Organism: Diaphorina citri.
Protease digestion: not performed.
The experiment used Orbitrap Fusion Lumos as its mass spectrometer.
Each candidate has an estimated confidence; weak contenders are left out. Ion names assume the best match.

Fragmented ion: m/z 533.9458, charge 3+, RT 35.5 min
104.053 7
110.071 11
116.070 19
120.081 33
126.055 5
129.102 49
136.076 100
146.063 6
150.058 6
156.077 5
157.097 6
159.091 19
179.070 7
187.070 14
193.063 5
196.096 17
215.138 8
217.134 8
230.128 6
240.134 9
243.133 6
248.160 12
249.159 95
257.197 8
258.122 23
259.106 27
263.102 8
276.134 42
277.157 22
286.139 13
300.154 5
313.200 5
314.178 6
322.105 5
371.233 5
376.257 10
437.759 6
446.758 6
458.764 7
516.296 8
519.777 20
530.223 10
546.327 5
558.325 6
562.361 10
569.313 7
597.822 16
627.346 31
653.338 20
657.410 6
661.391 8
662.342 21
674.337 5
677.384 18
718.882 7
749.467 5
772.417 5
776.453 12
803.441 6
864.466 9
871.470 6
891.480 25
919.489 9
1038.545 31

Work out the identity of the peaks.
248.160 -> y2 +KT, 376.257 -> y3 +K, 562.361 -> y5 +SV, 677.384 -> y6 +D, 776.453 -> y7 +V, 891.480 -> y8 +D, 1038.545 -> y9 +F, 519.777 -> y9++, 569.313 -> y10++ +V, 597.822 -> y11++ +G, 662.342 -> y12++ +E, 718.882 -> y13++ +L, 277.157 -> b2 +YL, 116.070 -> y2-NH3++, 653.338 -> y12-H2O++, 249.159 -> a2, 129.102 -> internal GV-CO, 157.097 -> internal GV, 187.070 -> internal EG, 215.138 -> internal LE-CO, 243.133 -> internal LE, 257.197 -> internal KK, 263.102 -> internal FD, 286.139 -> internal EGV, 300.154 -> internal LEG, 120.081 -> imm(F), 136.076 -> imm(Y)

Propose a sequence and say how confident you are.
YLEGVFDVDSVKKT
Assignment confidence: high, 99%

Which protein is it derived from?
Uncharacterized protein LOC103510457 isoform X1 (LOC103510457, A0A1S4ECX3), residues 274 to 287.

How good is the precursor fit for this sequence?
We calculate m/z 533.9470, so the error is -2.3 ppm.

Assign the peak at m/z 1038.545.
At m/z 1038.545: y9, corresponding to the last 9 residues (FDVDSVKKT), charge 1+.